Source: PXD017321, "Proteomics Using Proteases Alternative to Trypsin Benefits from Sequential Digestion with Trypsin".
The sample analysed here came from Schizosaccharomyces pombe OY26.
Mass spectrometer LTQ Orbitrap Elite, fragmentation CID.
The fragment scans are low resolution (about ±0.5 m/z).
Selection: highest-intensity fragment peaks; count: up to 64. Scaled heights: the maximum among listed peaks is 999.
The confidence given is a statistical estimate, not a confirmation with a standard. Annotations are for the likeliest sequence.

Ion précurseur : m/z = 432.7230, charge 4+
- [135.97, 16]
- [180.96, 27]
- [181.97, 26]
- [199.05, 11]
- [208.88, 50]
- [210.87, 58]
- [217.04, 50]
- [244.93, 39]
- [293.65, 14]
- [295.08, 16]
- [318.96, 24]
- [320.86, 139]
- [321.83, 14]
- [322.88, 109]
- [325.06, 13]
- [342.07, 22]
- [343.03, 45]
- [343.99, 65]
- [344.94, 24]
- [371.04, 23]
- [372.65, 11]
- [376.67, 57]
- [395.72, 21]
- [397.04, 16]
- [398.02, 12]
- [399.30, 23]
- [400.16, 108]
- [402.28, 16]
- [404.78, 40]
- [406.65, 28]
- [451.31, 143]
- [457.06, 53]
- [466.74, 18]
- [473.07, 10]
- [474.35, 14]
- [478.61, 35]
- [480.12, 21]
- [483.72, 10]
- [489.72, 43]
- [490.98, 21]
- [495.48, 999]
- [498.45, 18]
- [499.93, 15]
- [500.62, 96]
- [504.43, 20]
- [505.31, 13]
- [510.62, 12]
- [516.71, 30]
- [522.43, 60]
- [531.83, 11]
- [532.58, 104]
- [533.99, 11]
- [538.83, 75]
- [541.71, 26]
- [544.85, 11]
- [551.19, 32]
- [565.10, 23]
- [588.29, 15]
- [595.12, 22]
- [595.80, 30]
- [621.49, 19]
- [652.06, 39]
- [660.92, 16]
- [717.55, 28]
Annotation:
- 342.07: b3-H2O+
- 451.31: y11-H2O+++ or y11-NH3+++
- 495.48: y12+++
- 500.62: y8++
- 717.55: b12++
Call: DEDQLKSNPIRHLY, probability 99%
Monoisotopic mass: 1726.8638 Da
Precursor error: -0.6 ppm
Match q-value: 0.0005
Protein match: Probable arginine--tRNA ligase, cytoplasmic (mrs1, O74781)
Location: 206-219
Taxon: Schizosaccharomyces pombe
Observed mass: 1726.863 Da